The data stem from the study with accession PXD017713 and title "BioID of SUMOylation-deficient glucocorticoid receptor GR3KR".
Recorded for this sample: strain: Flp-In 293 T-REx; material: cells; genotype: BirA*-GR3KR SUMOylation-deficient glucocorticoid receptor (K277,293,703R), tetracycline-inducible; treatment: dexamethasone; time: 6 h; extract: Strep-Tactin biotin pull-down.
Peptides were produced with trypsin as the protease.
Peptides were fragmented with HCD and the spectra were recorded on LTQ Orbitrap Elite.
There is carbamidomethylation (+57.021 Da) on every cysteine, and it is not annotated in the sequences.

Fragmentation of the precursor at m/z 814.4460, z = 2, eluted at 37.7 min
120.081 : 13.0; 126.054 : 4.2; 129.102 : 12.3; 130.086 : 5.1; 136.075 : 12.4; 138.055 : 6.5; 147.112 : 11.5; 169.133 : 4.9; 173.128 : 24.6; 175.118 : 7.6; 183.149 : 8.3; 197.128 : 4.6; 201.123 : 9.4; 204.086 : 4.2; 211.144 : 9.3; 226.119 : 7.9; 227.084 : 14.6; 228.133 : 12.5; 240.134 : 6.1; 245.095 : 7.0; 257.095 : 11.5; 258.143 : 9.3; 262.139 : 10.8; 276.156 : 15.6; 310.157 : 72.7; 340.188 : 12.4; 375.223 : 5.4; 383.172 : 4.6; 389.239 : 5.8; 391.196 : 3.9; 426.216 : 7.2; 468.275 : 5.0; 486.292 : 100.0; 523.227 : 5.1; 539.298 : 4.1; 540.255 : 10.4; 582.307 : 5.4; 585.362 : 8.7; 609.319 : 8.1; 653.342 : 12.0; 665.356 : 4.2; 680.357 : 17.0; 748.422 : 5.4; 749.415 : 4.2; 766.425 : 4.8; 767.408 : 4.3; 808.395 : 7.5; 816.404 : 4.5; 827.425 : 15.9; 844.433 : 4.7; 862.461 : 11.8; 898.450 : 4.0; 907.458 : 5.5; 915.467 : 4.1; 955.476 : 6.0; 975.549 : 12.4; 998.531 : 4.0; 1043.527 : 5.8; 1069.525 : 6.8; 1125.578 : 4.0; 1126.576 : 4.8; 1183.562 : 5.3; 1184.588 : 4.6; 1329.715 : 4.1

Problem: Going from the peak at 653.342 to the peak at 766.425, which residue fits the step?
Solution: A difference of 113.083 is observed; it matches leucine or isoleucine (L/I), residue mass 113.084.

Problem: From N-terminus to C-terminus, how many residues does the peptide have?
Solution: The peptide is 12 residues long.

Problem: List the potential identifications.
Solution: INAK(bio)LNYVPLEK, 90%

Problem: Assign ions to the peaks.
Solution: y1-H2O = 129.102; y1-NH3 = 130.086; imm Y = 136.075; y1 = 147.112; b2 = 228.133; y2-H2O = 258.143; y2 = 276.156; int PLE = 340.188; y3 = 389.239; int LNY = 391.196; y4-H2O = 468.275; y4 = 486.292; int AK(bio)L = 539.298; int NAK(bio) = 540.255; int K(bio)LN = 582.307; y5 = 585.362; b4 = 653.342; y9(2+) = 665.356; y6 = 748.422; b5 = 766.425; y7 = 862.461; y8 = 975.549; b7 = 1043.527; b8-NH3 = 1125.578; b8-NH3 13C = 1126.576; y9 = 1329.715

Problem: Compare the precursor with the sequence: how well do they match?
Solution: Against the calculated m/z of 814.4475, the error is -1.8 ppm.

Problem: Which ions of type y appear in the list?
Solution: y1, y2, y3, y4, y5, y6, y7, y8 and y9.

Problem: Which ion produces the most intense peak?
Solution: You are looking at y4 at m/z 486.292, which corresponds to the last 4 residues (PLEK), charge 1+.